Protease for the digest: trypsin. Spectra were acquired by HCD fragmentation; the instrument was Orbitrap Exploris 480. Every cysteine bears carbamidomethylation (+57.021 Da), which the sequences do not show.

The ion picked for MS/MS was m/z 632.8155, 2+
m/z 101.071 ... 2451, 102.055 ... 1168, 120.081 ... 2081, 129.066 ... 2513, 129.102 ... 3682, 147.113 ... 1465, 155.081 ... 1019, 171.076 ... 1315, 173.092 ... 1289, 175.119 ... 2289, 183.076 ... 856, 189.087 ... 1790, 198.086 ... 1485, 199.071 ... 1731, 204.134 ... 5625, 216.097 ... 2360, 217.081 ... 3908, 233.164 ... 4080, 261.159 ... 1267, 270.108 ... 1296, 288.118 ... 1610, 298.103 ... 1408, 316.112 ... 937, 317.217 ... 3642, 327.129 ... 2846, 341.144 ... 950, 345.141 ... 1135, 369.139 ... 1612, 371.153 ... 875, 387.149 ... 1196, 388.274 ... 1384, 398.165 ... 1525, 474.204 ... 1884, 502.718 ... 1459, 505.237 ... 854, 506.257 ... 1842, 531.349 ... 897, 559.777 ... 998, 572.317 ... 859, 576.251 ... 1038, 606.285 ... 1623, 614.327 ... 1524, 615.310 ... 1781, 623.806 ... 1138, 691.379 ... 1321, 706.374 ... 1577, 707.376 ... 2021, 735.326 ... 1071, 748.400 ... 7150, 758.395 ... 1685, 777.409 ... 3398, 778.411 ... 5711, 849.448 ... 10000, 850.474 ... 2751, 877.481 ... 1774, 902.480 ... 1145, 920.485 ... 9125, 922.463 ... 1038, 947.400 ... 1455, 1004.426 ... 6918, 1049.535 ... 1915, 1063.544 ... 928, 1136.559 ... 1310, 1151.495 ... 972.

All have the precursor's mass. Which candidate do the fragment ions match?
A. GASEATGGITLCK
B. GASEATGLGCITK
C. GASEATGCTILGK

C
Ion matches (b and y): 10 for A, 10 for B and 13 for C.

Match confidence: 0.99
Labelled peaks: 147.113 -> y1, 204.134 -> y2, 317.217 -> y3, 531.349 -> y5, 691.379 -> y6, 748.400 -> y7, 849.448 -> y8, 920.485 -> y9, 1049.535 -> y10, 1136.559 -> y11, 129.066 -> b2, 216.097 -> b3, 345.141 -> b4, 129.102 -> y1-H2O, 902.480 -> y9-H2O, 559.777 -> y11-H2O^2, 198.086 -> b3-H2O, 327.129 -> b4-H2O, 398.165 -> b5-H2O, 101.071 -> a2, 623.806 -> prec-H2O^2, 155.081 -> int. AT-H2O, 173.092 -> int. AT, 189.087 -> int. SE-CO, 199.071 -> int. SE-H2O, 217.081 -> int. SE, 270.108 -> int. ASE-H2O, 288.118 -> int. ASE, 102.055 -> E immonium
Another precursor seems to contribute: IFGPDETESNR (2+, m/z 632.79): 175.119 -> y1, 261.159 -> b2, 505.237 -> y4, 606.285 -> y5, 735.326 -> y6, 947.400 -> y8, 1004.426 -> y9, 1151.495 -> y10